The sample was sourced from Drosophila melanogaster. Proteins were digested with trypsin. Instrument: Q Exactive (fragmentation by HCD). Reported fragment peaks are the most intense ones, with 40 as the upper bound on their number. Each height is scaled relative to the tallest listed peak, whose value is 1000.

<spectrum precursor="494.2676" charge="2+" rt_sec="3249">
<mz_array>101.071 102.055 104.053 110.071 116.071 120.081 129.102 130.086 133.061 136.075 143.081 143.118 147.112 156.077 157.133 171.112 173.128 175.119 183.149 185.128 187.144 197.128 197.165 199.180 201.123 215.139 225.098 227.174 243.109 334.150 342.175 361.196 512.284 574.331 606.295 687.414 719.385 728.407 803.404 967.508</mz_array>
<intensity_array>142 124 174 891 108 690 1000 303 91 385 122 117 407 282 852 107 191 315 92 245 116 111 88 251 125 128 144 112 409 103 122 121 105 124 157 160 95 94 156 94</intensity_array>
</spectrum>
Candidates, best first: {"ALGSFGLVSH": "confident"}
Chemical formula: C45H70N12O13 | Mass error: +2.1 ppm | Neutral mass: 986.521 Da | Cleavage: one end was not made by the enzyme | Residues the ladder does not order: A1-L2, G3-F5, G6-L7
Peaks accounted for: immonium H at 110.071, a2 at 157.133, immonium F at 120.081, y2 at 243.109, y1 at 156.077, b2 at 185.128, y8 at 803.404, y2-H2O at 225.098, y3 at 342.175, internal-LG-CO at 143.118, internal-LG at 171.112, y5 at 512.284